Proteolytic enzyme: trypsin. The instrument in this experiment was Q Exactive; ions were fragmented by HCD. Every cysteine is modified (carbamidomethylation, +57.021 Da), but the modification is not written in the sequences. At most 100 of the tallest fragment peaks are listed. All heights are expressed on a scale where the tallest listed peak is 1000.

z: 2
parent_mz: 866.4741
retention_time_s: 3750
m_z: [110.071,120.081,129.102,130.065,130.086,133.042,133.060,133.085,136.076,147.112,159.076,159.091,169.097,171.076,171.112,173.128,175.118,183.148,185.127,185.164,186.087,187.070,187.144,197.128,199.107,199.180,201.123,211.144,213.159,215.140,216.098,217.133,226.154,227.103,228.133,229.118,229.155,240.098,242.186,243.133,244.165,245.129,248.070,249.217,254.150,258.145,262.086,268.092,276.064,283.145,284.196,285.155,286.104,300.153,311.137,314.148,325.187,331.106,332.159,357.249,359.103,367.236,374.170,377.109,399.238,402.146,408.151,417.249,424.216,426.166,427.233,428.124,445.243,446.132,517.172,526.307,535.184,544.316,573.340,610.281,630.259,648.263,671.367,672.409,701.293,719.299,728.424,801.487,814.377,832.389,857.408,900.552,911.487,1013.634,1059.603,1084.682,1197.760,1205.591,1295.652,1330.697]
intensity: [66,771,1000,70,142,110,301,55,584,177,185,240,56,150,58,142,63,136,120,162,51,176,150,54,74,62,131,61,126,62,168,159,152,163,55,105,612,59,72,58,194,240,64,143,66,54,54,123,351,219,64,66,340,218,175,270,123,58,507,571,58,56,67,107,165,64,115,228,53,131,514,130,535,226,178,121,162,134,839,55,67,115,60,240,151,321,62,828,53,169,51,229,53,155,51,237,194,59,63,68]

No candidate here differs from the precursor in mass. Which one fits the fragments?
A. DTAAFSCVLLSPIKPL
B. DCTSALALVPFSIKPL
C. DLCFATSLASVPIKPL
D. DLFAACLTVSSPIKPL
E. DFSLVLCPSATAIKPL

Answer: B
Matching the b and y ions to the spectrum gives 2 for A, 13 for B, 4 for C, 3 for D and 2 for E.

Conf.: confident, 99%
Fragment assignments: 229.16 [y2] | 357.25 [y3] | 801.49 [y7] | 900.55 [y8] | 1013.63 [y9] | 1084.68 [y10] | 1197.76 [y11] | 276.06 [b2] | 377.11 [b3] | 535.18 [b5] | 648.26 [b6] | 719.30 [b7] | 832.39 [b8] | 211.14 [y2-H2O] | 359.10 [b3-H2O] | 446.13 [b4-H2O] | 517.17 [b5-H2O] | 630.26 [b6-H2O] | 701.29 [b7-H2O] | 814.38 [b8-H2O] | 248.07 [a2] | 284.20 [ALV internal] | 314.15 [PFS-H2O internal] | 332.16 [PFS internal] | 445.24 [PFSI internal] | 573.34 [PFSIK internal] | 120.08 [F immonium] | 133.04 [C(cam) immonium]